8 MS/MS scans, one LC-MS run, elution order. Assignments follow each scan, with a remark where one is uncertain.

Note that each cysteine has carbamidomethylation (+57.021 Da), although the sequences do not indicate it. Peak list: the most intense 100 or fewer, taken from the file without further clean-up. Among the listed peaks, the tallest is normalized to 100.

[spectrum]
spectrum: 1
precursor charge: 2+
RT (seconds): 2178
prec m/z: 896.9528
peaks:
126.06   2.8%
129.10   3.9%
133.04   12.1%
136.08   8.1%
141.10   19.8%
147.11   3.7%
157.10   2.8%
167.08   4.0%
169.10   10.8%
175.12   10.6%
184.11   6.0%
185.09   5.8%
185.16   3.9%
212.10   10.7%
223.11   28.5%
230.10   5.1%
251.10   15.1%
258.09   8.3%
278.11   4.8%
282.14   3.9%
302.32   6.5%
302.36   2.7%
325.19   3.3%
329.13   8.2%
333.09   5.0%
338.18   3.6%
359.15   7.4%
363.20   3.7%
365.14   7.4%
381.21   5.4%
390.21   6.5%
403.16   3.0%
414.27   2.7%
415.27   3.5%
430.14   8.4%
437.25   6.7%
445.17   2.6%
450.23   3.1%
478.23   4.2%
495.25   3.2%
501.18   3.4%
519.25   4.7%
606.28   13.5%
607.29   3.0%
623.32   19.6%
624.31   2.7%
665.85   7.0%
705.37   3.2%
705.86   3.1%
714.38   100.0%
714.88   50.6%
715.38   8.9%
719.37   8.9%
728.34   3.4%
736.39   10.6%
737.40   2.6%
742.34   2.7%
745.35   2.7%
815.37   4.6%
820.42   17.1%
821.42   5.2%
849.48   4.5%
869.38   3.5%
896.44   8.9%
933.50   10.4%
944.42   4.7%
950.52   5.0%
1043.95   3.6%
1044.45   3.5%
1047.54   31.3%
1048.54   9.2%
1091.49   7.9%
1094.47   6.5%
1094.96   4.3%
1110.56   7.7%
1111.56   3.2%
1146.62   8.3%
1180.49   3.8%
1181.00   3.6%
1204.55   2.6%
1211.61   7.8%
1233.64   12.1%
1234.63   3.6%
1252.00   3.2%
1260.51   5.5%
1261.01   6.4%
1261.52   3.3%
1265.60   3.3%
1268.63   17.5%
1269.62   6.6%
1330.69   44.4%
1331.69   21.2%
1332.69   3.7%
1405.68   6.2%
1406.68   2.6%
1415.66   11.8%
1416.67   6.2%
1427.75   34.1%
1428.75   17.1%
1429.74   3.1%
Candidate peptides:
1) SYNPPSVNLTLSETNR picked at isotope +1: 99%
Matched intensity: 62% | Bond coverage: 13 of 15 | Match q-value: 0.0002 | Observed mass: 1791.891 Da (M+1 peak) | Order not fixed by the main ion series: S1-Y2, T14-N15
Fragment assignments: y1 = 175.12; y3 = 390.21; y4 = 519.25; y5 = 606.28; y6 = 719.37; y7 = 820.42; y8 = 933.50; y9 = 1047.54; y10 = 1146.62; y11 = 1233.64; y12 = 1330.69; y12++ = 665.85; y13 = 1427.75; y13++ = 714.38; b2 = 251.10; b3 = 365.14; b7 = 745.35; y13-H2O++ = 705.37; b4-NH3 = 445.17; b7-NH3 = 728.34; a2 = 223.11; PS-CO internal = 157.10; PS-H2O internal = 167.08; NP-CO internal = 184.11; PS internal = 185.09; NP internal = 212.10; YN internal = 278.11; PPS internal = 282.14; PPSV internal = 381.21; PPSVN internal = 495.25; immonium Y = 136.08; y5 13C = 607.29; y13++ 13C = 714.88; y13++ 13C2 = 715.38; y7 13C = 821.42; y9 13C = 1048.54; y11 13C = 1234.63; y12 13C = 1331.69; y12 13C2 = 1332.69; y13 13C = 1428.75; y13 13C2 = 1429.74

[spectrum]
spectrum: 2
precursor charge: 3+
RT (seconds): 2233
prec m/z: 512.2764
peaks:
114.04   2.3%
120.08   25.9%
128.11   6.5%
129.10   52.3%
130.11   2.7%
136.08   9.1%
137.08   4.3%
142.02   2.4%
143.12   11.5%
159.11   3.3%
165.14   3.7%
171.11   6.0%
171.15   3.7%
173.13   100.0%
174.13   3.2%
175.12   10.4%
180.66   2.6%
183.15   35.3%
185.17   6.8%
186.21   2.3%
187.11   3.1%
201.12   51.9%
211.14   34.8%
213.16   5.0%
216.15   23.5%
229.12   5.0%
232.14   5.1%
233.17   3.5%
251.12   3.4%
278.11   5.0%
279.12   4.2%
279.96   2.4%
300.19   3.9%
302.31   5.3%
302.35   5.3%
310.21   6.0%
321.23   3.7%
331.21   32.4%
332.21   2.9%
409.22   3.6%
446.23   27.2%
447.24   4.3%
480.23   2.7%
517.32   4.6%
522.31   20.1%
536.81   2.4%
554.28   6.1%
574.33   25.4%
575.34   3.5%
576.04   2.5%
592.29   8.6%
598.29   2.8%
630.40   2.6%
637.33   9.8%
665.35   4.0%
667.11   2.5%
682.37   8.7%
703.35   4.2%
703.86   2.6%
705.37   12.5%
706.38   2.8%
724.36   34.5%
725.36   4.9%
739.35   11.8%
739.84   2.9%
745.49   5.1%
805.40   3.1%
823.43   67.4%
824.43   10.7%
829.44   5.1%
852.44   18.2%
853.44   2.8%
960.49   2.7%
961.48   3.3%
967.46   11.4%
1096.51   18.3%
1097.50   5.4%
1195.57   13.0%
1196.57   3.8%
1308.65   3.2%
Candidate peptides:
1) KPLVEDFMKDVGR picked at isotope +1: 99%
Matched intensity: 34% | Bond coverage: 12 of 12 | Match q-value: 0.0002 | Observed mass: 1533.807 Da (M+1 peak) | Order not fixed by the main ion series: none
Fragment assignments: y1 = 175.12; y2 = 232.14; y3 = 331.21; y4 = 446.23; y5 = 574.33; y6 = 705.37; y7 = 852.44; y8 = 967.46; y9 = 1096.51; y10 = 1195.57; y10++ = 598.29; y11 = 1308.65; y12++ = 703.35; b6 = 682.37; b7 = 829.44; b8 = 960.49; b3-H2O = 321.23; b4-NH3++ = 211.14; b6-NH3 = 665.35; PLV internal = 310.21; PLVED internal = 554.28; immonium F = 120.08; y3 13C = 332.21; y4 13C = 447.24; y5 13C = 575.34; y12++ 13C = 703.86; y6 13C = 706.38; y10 13C = 1196.57

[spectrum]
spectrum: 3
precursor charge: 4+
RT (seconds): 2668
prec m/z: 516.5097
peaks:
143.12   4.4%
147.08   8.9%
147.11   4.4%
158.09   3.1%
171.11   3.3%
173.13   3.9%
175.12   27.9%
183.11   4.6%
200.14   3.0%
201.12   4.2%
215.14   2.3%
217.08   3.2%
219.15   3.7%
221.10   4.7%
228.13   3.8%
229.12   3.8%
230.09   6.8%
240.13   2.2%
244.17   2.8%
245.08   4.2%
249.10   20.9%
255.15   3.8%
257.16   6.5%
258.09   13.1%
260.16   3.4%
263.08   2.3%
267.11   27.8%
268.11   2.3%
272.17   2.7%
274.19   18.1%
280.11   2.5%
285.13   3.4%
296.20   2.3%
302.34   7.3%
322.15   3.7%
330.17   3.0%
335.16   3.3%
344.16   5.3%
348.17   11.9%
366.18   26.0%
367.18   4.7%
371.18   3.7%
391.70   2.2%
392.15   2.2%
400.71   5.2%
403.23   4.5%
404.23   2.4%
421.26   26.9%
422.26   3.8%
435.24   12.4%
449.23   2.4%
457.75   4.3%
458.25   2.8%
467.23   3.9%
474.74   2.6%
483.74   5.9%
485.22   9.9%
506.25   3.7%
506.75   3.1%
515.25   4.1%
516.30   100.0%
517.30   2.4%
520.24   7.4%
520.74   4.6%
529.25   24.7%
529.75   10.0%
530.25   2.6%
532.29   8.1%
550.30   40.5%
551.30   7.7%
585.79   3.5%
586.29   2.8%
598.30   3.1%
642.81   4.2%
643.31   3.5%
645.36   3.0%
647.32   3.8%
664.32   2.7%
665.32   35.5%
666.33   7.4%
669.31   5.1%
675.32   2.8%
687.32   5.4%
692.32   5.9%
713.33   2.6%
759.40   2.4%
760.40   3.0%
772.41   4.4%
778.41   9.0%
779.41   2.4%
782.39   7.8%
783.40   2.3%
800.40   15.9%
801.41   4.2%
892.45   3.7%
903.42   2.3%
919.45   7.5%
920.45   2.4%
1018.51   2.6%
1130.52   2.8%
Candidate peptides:
1) EHVPSHIPCINLDEFVR picked at isotope +1: 99%
Matched intensity: 68% | Bond coverage: 13 of 16 | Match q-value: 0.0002 | Observed mass: 2062.010 Da (M+1 peak) | Order not fixed by the main ion series: E1-H2, P4-H6
Fragment assignments: y1 = 175.12; y2 = 274.19; y3 = 421.26; y4 = 550.30; y5 = 665.32; y6 = 778.41; y7 = 892.45; b2 = 267.11; b3 = 366.18; b6 = 687.32; b6++ = 344.16; b7 = 800.40; b7++ = 400.71; b8++ = 449.23; b9++ = 529.25; b10++ = 585.79; b11++ = 642.81; y1-NH3 = 158.09; y2-NH3 = 257.16; y3-NH3 = 404.23; y4-H2O = 532.29; y5-H2O = 647.32; y6-H2O = 760.40; b2-H2O = 249.10; b3-H2O = 348.17; b6-H2O = 669.31; b6-H2O++ = 335.16; b7-H2O = 782.39; b7-H2O++ = 391.70; b9-H2O++ = 520.24; a7 = 772.41; IN-CO internal = 200.14; LD-CO internal = 201.12; DE-CO internal = 217.08; IN internal = 228.13; LD internal = 229.12; PC-CO internal = 230.09; DE internal = 245.08; PC internal = 258.09; PSH internal = 322.15; IPC internal = 371.18; DEF internal = 392.15; PSHI internal = 435.24; PCIN internal = 485.22; PCINL internal = 598.30; PSHIPC internal = 692.32; PCINLD internal = 713.33; b2 13C = 268.11; b3 13C = 367.18; y3 13C = 422.26; b9-H2O++ 13C = 520.74; b9++ 13C = 529.75; b9++ 13C2 = 530.25; y4 13C = 551.30; b10++ 13C = 586.29; b11++ 13C = 643.31; y5 13C = 666.33; y6 13C = 779.41; b7 13C = 801.41

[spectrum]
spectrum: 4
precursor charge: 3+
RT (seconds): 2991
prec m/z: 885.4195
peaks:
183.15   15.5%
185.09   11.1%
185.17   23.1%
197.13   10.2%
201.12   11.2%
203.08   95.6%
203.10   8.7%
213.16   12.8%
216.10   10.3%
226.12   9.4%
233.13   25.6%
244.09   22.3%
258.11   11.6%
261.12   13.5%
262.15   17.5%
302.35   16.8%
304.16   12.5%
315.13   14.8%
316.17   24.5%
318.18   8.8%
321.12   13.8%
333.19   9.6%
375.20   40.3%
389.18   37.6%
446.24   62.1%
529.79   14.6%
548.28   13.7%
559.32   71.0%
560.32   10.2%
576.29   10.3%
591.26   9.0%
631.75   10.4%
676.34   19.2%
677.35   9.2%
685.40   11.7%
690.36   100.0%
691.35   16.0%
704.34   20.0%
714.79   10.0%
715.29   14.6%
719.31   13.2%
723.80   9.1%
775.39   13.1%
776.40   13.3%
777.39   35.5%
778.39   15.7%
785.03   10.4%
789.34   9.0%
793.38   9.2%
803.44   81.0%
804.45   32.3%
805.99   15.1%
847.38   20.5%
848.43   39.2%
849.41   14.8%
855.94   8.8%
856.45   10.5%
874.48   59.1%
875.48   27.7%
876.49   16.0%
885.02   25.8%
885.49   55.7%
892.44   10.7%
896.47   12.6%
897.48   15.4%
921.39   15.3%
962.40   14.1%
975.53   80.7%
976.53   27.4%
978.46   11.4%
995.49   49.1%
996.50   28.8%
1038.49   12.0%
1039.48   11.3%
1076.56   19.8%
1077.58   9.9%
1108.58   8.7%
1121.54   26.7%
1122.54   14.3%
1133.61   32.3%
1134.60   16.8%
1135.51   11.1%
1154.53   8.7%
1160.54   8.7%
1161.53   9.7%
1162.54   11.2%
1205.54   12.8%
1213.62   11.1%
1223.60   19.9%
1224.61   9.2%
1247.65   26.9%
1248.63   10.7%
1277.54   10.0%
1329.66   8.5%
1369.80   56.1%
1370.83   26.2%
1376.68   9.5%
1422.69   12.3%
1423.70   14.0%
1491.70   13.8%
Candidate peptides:
1) AMLPYQGCLQDENGTTALMLAAER picked at isotope +1: 99%
Matched intensity: 51% | Bond coverage: 18 of 23 | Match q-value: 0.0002 | Observed mass: 2653.237 Da (M+1 peak) | Order not fixed by the main ion series: A1-M2, P4-Y5, G7-C8, L9-Q10, E23-R24
Fragment assignments: y2 = 304.16; y3 = 375.20; y4 = 446.24; y5 = 559.32; y6 = 690.36; y7 = 803.44; y8 = 874.48; y9 = 975.53; y10 = 1076.56; y11 = 1133.61; y12 = 1247.65; y13 = 1376.68; y14 = 1491.70; b2 = 203.08; b3 = 316.17; b5 = 576.29; b6 = 704.34; b8 = 921.39; b10 = 1162.54; b11 = 1277.54; y10-H2O++ = 529.79; y21-H2O++ = 1160.54; TT-H2O internal = 185.09; TT internal = 203.10; QD-CO internal = 216.10; PY-CO internal = 233.13; QD internal = 244.09; PY internal = 261.12; PYQ internal = 389.18; PYQGCL internal = 719.31; y5 13C = 560.32; y7 13C = 804.45; y8 13C = 875.48; y8 13C2 = 876.49; y9 13C = 976.53

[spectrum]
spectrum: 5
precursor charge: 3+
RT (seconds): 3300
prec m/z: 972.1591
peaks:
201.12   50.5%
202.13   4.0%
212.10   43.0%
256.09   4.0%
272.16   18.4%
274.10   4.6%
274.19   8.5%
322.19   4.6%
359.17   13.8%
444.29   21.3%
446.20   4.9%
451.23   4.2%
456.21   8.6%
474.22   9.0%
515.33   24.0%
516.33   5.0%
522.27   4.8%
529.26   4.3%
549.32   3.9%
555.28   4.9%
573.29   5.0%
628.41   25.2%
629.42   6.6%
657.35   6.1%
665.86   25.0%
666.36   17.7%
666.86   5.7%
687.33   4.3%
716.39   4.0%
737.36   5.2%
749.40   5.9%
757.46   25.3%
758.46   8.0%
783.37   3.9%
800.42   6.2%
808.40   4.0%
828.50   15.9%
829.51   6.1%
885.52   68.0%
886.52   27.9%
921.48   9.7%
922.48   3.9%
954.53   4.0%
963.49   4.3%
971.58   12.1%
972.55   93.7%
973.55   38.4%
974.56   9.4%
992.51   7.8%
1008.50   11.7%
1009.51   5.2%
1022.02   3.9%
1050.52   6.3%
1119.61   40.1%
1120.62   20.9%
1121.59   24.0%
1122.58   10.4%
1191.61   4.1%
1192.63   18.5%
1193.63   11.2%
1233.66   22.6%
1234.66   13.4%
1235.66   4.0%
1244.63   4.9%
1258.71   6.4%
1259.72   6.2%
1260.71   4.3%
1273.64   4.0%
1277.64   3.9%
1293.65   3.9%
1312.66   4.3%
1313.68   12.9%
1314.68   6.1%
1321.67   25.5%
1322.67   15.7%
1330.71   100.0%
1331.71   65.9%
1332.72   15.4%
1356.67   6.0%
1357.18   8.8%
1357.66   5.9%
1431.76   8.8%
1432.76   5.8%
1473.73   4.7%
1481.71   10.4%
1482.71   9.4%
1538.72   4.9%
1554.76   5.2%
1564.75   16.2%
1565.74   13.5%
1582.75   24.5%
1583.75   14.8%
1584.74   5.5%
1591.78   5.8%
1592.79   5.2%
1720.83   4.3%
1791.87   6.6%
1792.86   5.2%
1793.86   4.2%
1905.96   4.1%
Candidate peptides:
1) SLASDVNIAHLAECTPNFSGAELAGLVR picked at isotope +2: 99%
Matched intensity: 79% | Bond coverage: 22 of 27 | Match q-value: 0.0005 | Observed mass: 2913.455 Da (M+2 peak) | Order not fixed by the main ion series: S1-L2, A9-H10, F18-S19, G25-L26, V27-R28
Fragment assignments: y2 = 274.19; y4 = 444.29; y5 = 515.33; y6 = 628.41; y7 = 757.46; y8 = 828.50; y9 = 885.52; y11 = 1119.61; y12 = 1233.66; y13 = 1330.71; y13++ = 665.86; y14 = 1431.76; y14++ = 716.39; y15 = 1591.78; y16 = 1720.83; y17 = 1791.87; y24++ = 1277.64; y26++ = 1356.67; b2 = 201.12; b3 = 272.16; b5 = 474.22; b6 = 573.29; b7 = 687.33; b8 = 800.42; b10 = 1008.50; b11 = 1121.59; b12 = 1192.63; b13 = 1321.67; b14 = 1481.71; b15 = 1582.75; y10-H2O = 954.53; y13-NH3 = 1313.68; y13-NH3++ = 657.35; b5-H2O = 456.21; b6-H2O = 555.28; b15-H2O = 1564.75; b15-NH3++ = 783.37; a15 = 1554.76; PN internal = 212.10; ASD-H2O internal = 256.09; ASD internal = 274.10; IAH internal = 322.19; PNF internal = 359.17; PNFS internal = 446.20; HLAE internal = 451.23; b2 13C = 202.13; y5 13C = 516.33; y6 13C = 629.42; y13++ 13C = 666.36; y13++ 13C2 = 666.86; y7 13C = 758.46; y9 13C = 886.52; b10 13C = 1009.51; y11 13C = 1120.62; b11 13C = 1122.58; b12 13C = 1193.63; y12 13C = 1234.66; y12 13C2 = 1235.66; y13-NH3 13C = 1314.68; b13 13C = 1322.67; y13 13C = 1331.71; y13 13C2 = 1332.72; y26++ 13C = 1357.18; y14 13C = 1432.76; b14 13C = 1482.71; b15-H2O 13C = 1565.74; b15 13C = 1583.75; y15 13C = 1592.79; y17 13C = 1792.86; y17 13C2 = 1793.86

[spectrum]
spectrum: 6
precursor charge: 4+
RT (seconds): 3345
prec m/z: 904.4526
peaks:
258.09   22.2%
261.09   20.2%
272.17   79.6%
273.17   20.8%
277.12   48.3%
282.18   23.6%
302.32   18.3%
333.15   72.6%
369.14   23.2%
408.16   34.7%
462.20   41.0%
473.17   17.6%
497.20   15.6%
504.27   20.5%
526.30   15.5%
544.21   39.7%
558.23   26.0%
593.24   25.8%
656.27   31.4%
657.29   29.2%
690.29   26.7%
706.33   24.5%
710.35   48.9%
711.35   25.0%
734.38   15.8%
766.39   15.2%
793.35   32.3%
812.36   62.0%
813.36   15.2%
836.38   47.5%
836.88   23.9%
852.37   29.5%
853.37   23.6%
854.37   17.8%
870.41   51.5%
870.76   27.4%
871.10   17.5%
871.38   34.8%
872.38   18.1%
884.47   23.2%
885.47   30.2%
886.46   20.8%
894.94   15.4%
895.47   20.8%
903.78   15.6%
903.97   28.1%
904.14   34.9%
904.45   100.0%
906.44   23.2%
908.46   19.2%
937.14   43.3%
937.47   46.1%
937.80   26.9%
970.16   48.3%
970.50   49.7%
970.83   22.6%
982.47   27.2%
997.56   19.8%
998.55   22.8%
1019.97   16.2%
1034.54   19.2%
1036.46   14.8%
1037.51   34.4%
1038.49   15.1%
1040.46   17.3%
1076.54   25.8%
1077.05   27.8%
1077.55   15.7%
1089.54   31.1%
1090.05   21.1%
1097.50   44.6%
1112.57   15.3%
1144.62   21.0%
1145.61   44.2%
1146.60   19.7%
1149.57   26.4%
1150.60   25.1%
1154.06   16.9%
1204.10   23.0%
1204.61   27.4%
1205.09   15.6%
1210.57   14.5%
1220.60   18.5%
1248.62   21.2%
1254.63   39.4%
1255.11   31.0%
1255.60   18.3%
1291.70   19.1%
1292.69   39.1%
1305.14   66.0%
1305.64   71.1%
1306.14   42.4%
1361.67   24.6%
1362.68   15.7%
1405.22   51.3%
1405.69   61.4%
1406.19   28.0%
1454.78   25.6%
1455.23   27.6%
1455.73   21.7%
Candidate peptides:
1) NAFEMIVSITTTQTTADKEGNIVDKISSDDLEK picked at isotope +1: 99%
Matched intensity: 35% | Bond coverage: 18 of 32 | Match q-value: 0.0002 | Observed mass: 3613.781 Da (M+1 peak) | Order not fixed by the main ion series: N1-F3, T12-Q13, T14-D17, K18-I22, S28-D29, D30-K33
Fragment assignments: y4 = 504.27; y7 = 793.35; y8 = 906.44; y9 = 1034.54; y10 = 1149.57; y11 = 1248.62; y16++ = 895.47; y20++ = 1089.54; y22++ = 1204.10; y23++ = 1254.63; y24++ = 1305.14; y25++ = 1361.67; y26++ = 1405.22; y26+++ = 937.14; b3 = 333.15; b4 = 462.20; b5 = 593.24; b6 = 706.33; b27+++ = 970.16; b29+++ = 1037.51; y16-H2O++ = 886.46; FEM internal = 408.16; y26+++ 13C = 937.47; y26+++ 13C2 = 937.80; b27+++ 13C = 970.50; b27+++ 13C2 = 970.83; y20++ 13C = 1090.05; y22++ 13C = 1204.61; y24++ 13C = 1305.64; y24++ 13C2 = 1306.14

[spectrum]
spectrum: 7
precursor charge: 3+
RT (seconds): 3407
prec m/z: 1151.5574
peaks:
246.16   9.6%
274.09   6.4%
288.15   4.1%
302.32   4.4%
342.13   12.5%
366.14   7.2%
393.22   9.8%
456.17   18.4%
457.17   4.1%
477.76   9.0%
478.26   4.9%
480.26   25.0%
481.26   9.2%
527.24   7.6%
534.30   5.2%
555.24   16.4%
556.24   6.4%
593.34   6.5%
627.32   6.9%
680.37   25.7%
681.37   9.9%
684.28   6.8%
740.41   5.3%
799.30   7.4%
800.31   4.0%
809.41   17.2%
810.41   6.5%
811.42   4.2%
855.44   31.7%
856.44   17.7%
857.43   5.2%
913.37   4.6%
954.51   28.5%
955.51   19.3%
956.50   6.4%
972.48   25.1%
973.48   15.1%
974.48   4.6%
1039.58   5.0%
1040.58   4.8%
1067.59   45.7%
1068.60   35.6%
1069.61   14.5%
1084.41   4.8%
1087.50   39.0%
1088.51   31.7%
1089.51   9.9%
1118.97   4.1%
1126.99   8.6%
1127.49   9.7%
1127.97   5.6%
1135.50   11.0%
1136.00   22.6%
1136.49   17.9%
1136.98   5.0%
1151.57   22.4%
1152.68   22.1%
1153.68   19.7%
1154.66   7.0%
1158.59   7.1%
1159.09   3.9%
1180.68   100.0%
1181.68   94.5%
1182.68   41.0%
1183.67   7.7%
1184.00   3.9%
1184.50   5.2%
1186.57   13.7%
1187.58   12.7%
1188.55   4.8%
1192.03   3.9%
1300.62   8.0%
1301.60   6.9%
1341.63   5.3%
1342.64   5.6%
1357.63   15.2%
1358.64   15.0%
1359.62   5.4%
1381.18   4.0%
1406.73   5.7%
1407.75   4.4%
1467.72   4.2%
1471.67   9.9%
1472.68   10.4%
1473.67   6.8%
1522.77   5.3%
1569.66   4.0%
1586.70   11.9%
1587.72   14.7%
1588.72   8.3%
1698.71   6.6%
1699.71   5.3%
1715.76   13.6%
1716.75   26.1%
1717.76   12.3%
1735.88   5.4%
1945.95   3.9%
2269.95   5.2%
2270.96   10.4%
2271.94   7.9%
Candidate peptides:
1) MRLPEIDVLLPEDN[+0.9840]VEDNGNVDYESLSFAR picked at isotope +2: 45%
2) MRLPEIDVLLPEDNVEDNGNVDYESLSFAR picked at isotope +3: 40%
The 1 Da shift has two readings: isotope or deamidation.
Observed mass: 3451.650 Da (M+2 peak)
Fragment assignments (first sequence): y2 = 246.16; y3 = 393.22; y4 = 480.26; y5 = 593.34; y6 = 680.37; y7 = 809.41; y8 = 972.48; y9 = 1087.50; y10 = 1186.57; y11 = 1300.62; y12 = 1357.63; y13 = 1471.67; y14 = 1586.70; y15 = 1715.76; y20 = 2270.96; y20++ = 1136.00; b2 = 288.15; b5 = 627.32; b6 = 740.41; b7 = 855.44; b8 = 954.51; b8++ = 477.76; b9 = 1067.59; b9++ = 534.30; b10 = 1180.68; b15 = 1735.88; y14-NH3 = 1569.66; y15-NH3 = 1698.71; y20-H2O++ = 1126.99; a10 = 1152.68; PED internal = 342.13; b8++ 13C = 478.26; y4 13C = 481.26; y6 13C = 681.37; y7 13C = 810.41; y7 13C2 = 811.42; b7 13C = 856.44; b8 13C = 955.51; y8 13C = 973.48; b9 13C = 1068.60; b9 13C2 = 1069.61; y9 13C = 1088.51; y9 13C2 = 1089.51; y20-H2O++ 13C = 1127.49; y20++ 13C = 1136.49; a10 13C = 1153.68; b10 13C = 1181.68; b10 13C2 = 1182.68; y10 13C = 1187.58; y12 13C = 1358.64; y15-NH3 13C = 1699.71; y15 13C = 1716.75; y15 13C2 = 1717.76

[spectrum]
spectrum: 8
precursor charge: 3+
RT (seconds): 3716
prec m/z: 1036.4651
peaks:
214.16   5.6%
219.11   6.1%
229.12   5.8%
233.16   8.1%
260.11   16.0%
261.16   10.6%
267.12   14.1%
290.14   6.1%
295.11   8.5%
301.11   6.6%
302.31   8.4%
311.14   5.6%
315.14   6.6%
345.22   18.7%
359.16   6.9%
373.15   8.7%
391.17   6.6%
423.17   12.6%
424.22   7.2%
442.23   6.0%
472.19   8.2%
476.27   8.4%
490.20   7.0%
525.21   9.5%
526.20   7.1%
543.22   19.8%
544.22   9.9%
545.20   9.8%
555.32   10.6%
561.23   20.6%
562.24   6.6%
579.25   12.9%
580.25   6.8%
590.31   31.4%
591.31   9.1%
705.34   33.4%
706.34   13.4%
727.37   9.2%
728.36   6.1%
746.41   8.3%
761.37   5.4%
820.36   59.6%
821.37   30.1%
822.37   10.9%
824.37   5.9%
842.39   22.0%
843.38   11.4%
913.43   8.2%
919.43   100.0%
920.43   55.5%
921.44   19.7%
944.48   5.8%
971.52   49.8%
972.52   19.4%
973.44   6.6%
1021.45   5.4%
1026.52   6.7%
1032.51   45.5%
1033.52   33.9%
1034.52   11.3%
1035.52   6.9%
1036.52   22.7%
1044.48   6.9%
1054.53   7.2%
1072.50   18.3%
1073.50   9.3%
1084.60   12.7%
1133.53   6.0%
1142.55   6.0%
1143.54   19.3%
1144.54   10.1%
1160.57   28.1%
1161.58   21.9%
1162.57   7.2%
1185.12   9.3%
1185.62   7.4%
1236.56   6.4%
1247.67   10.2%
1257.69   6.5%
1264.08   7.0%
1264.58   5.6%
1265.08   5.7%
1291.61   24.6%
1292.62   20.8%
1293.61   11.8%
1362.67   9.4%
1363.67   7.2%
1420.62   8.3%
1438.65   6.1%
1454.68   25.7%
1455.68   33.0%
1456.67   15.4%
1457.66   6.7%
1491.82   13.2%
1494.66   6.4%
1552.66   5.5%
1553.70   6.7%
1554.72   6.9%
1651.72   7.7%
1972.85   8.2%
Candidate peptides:
1) TSTSMAPGSSIIGDDMVYMQIVDDNMGIR picked at isotope +3: 90%
Matched intensity: 60% | Bond coverage: 13 of 28 | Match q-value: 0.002 | Observed mass: 3106.373 Da (M+3 peak) | Order not fixed by the main ion series: T1-A6, P7-S9, S10-I12, G13-D15, M16-V17, V22-D23, G27-R29
Fragment assignments: y3 = 345.22; y4 = 476.27; y5 = 590.31; y6 = 705.34; y8 = 919.43; y9 = 1032.51; y10 = 1160.57; y11 = 1291.61; y12 = 1454.68; b6 = 579.25; b9 = 820.36; b12 = 1133.53; b15 = 1420.62; y10-H2O = 1142.55; y10-NH3 = 1143.54; b4-H2O = 359.16; b5-H2O = 490.20; b6-H2O = 561.23; MQ internal = 260.11; YM-CO internal = 267.12; YM internal = 295.11; TSMA internal = 391.17; YMQ internal = 423.17; b6-H2O 13C = 562.24; b6 13C = 580.25; y5 13C = 591.31; y6 13C = 706.34; b9 13C = 821.37; b9 13C2 = 822.37; y8 13C = 920.43; y8 13C2 = 921.44; y9 13C = 1033.52; y9 13C2 = 1034.52; y9 13C3 = 1035.52; y10-NH3 13C = 1144.54; y10 13C = 1161.58; y11 13C = 1292.62; y11 13C2 = 1293.61; y12 13C = 1455.68; y12 13C2 = 1456.67; y12 13C3 = 1457.66

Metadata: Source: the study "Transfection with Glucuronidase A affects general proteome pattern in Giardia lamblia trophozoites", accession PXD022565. Origin (species): Giardia duodenalis assemblage B. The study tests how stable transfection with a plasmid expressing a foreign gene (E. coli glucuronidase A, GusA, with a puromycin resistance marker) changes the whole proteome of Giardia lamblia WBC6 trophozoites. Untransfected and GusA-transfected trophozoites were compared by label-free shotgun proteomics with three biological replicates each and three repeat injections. Experimental condition: strain: WBC6; material: trophozoites; genotype: wild type (untransfected); medium: modified TYI-S-33. The sample was digested using trypsin. Acquisition: HCD on Q Exactive HF.